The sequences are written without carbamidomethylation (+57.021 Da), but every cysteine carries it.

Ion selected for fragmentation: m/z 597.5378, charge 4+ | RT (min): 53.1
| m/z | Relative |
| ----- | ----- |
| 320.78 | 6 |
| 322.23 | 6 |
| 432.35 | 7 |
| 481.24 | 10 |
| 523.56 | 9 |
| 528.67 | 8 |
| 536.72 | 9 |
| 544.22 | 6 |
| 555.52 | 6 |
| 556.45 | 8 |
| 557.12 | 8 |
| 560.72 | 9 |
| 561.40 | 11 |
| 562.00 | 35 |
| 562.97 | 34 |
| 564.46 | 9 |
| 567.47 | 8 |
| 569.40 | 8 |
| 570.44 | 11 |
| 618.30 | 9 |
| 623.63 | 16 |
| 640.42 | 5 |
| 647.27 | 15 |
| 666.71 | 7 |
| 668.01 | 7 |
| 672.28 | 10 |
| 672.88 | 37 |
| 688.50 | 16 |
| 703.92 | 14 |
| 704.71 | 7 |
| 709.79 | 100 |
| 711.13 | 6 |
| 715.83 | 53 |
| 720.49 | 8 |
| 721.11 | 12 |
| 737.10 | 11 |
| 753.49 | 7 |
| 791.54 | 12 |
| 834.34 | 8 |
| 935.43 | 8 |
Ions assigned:
m/z 320.78: y6++
m/z 432.35: y4
m/z 556.45: y15+++
m/z 569.40: y5
m/z 623.63: y17+++
m/z 640.42: y6
m/z 672.28: b12-H2O++ or y18+++
m/z 715.83: b13-H2O++ or y19+++
m/z 720.49: y13++
m/z 753.49: b14++
Sequence: SGVEM(+15.99)NSNIFHESGIEAHVSVK
Probability: 90%
Other possibilities: none found
Modifications: oxidation on M5
Molecular formula: C101H159N29O36S
Cleavages seen: 7 of 21
Species: Gallus gallus
Residues the ladder does not order: S1-M5, N6-S7, N8-I9, F10-G14, I15-E16, V19-K22

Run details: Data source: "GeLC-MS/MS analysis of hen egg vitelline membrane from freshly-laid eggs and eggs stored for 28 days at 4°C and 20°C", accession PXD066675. Sample source (organism): Gallus gallus. Experimental condition: strain: Lohmann Tradition laying hens; material: egg vitelline membrane; time: 0 days (freshly laid); treatment: none (freshly laid). Enzyme: trypsin. Instrument: LTQ Orbitrap Velos. Fragment m/z values are accurate only to about 0.5.